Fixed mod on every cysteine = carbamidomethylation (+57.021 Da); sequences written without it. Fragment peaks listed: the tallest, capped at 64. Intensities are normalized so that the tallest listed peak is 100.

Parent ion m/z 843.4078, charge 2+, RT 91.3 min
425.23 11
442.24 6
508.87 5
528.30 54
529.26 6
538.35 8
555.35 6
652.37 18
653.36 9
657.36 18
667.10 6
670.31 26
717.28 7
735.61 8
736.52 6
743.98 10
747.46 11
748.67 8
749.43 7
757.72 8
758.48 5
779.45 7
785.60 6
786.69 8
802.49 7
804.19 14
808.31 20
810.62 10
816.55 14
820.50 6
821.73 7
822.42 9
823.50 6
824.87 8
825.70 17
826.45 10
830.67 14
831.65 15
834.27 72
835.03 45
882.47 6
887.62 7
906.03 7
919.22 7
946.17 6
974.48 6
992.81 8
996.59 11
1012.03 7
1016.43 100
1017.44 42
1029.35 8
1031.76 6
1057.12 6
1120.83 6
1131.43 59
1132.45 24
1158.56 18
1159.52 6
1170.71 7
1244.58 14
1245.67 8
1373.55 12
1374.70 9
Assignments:
  528.30 y4+
  657.36 y5+ +E
  804.19 y6+ +F
  1016.43 y8+ +PD
  508.87 y8++
  1131.43 y9+ +D
  1244.58 y10+ +I
  1373.55 y11+ +E
  743.98 y12++ +I
  779.45 y13++ +A
  442.24 b4+
  555.35 b5+ +I
  670.31 b6+ +D
  882.47 b8+ +PD
  1029.35 b9+ +F
  1158.56 b10+ +E
  425.23 b4-NH3+
  538.35 b5-NH3+
  652.37 b6-H2O+
  834.27 prec-H2O++
  529.26 y4+ 13C
  1017.44 y8+ 13C
  1132.45 y9+ 13C
  1159.52 b10+ 13C
  1245.67 y10+ 13C
  1374.70 y11+ 13C
Proposed peptide: QAIEIDPDFEPQQR
Estimated probability: 99%
Formula: C73H112N20O26; Precursor neutral mass: 1684.801 Da

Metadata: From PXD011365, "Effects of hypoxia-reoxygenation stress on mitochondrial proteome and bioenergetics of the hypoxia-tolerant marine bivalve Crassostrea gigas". This sample is of Magallana gigas origin. Recorded for this sample: material: gill mitochondria; extract: phosphoprotein-enriched mitochondrial proteins. Digestion of the proteins employed trypsin. Fragment ions were generated by CID. Low-resolution MS/MS; allow 0.5 m/z on fragment masses.